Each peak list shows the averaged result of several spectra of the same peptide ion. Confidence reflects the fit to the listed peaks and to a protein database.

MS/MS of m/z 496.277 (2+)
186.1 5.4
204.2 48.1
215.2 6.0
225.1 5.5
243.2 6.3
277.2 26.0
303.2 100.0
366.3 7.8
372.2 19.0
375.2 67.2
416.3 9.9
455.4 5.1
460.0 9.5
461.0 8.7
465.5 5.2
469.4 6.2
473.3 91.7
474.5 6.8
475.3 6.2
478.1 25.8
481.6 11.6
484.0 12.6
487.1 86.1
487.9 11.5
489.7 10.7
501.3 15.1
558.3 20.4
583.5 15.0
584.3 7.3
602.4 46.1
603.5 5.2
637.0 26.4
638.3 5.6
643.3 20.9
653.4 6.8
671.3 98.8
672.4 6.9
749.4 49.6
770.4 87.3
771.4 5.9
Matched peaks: y2-H2O 186.1, y2 204.2, a2 215.2, b2-H2O 225.1, b2 243.2, y3 303.2, y7-H2O^2+ 366.3, b3-H2O 372.2, y7^2+ 375.2, y4 416.3, y5-H2O 455.4, y5 473.3, precursor-H2O^2+ 487.1, b4-H2O 501.3, b5-H2O 558.3, y6 602.4, y6 iso1 603.5, b6-H2O 671.3, b6-H2O iso1 672.4, y7 749.4, b7-H2O 770.4
Possible sequences: {"EIFEGIVGK": "99%"}
Mods: none
Calculated monoisotopic mass: 990.5386 Da
Cleavages seen: 6 of 8
Protein match: Probable DNA-directed RNA polymerase I subunit RPA2 (rpa2, Q9P7X8)
Location: 266-274
Species: Schizosaccharomyces pombe
Residues whose order the peaks leave open: E1-I2, G8-K9

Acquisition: The sample analysed here came from Schizosaccharomyces pombe. The data were collected using CID fragmentation. Fragment masses are of low resolution, good to about 0.5 m/z.